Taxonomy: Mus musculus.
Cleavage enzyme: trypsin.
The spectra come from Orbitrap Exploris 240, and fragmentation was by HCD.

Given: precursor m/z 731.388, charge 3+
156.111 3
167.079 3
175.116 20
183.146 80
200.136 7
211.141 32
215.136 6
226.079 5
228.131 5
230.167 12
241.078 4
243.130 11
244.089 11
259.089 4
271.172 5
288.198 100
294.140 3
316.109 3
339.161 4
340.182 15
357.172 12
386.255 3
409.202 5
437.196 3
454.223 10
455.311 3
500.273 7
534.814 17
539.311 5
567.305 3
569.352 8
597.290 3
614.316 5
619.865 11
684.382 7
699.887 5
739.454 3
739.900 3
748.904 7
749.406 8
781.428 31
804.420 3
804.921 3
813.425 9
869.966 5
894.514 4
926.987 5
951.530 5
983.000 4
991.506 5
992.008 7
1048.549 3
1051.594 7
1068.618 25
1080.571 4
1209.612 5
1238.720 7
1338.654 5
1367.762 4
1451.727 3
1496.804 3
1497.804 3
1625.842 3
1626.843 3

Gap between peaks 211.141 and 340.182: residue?
Spacing 129.041 -> glutamate (E), residue mass 129.043.

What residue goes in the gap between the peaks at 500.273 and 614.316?
For a gap of 114.043, the match is asparagine (N), with residue mass 114.043.

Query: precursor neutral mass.
The calculation (m/z − 1.00728) × 3 returns 2191.142 Da.

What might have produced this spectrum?
PLENLEEEGLPK[+229.1629]NPDLR
Assignment confidence: 0.99

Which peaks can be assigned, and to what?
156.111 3 ?
167.079 3 ?
175.116 20 y1
183.146 80 a2
200.136 7 int. NL-CO
211.141 32 b2
215.136 6 int. LE-CO
226.079 5 int. EN-H2O
228.131 5 int. NL
230.167 12 whole tag
241.078 4 int. EE-H2O
243.130 11 int. LE
244.089 11 int. EN
259.089 4 int. EE
271.172 5 y2-NH3
288.198 100 y2
294.140 3 ?
316.109 3 int. EEG
339.161 4 int. LEN-H2O
340.182 15 b3
357.172 12 int. LEN
386.255 3 ?
409.202 5 ?
437.196 3 b4-NH3
454.223 10 b4
455.311 3 int. PK[+229.1629]
500.273 7 y4
534.814 17 y7²⁺
539.311 5 a5
567.305 3 b5
569.352 8 int. PK[+229.1629]N
597.290 3 y5-NH3
614.316 5 y5
619.865 11 y9²⁺
684.382 7 y10²⁺
699.887 5 ?
739.454 3 ?
739.900 3 y11-H2O²⁺
748.904 7 y11²⁺
749.406 8 y11²⁺+i
781.428 31 int. PK[+229.1629]NPD
804.420 3 y12-H2O²⁺
804.921 3 y12-H2O²⁺+i
813.425 9 y12²⁺
869.966 5 y13²⁺
894.514 4 int. PK[+229.1629]NPDL
926.987 5 y14²⁺
951.530 5 ?
983.000 4 y15-NH3²⁺
991.506 5 y15²⁺
992.008 7 y15²⁺+i
1048.549 3 ?
1051.594 7 y7-NH3
1068.618 25 y7
1080.571 4 ?
1209.612 5 ?
1238.720 7 y9
1338.654 5 ?
1367.762 4 y10
1451.727 3 ?
1496.804 3 y11
1497.804 3 y11+i
1625.842 3 y12
1626.843 3 y12+i